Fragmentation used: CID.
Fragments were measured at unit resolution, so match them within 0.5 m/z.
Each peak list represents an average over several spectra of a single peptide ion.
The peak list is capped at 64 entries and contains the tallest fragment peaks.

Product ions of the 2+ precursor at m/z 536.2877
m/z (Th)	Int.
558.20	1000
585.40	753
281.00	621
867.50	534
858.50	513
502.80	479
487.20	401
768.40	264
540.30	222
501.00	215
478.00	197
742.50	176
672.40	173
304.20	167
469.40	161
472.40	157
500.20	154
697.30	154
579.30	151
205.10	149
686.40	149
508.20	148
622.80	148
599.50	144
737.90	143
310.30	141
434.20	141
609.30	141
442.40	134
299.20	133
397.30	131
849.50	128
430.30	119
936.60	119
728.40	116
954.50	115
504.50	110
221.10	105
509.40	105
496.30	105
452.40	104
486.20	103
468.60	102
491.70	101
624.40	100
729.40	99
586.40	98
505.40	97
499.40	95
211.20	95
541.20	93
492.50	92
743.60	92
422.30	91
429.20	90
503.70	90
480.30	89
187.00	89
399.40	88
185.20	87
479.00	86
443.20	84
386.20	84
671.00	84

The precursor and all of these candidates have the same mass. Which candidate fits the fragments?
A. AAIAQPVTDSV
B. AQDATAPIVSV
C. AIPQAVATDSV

Option B, AQDATAPIVSV.

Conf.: very high
Annotation: 205.10 is y2; 304.20 is y3; 386.20 is b4; 487.20 is b5; 496.30 is y5-18; 540.30 is b6-18; 558.20 is b6; 585.40 is y6; 586.40 is y6 13C; 686.40 is y7; 768.40 is b8; 849.50 is b9-18; 867.50 is b9; 954.50 is b10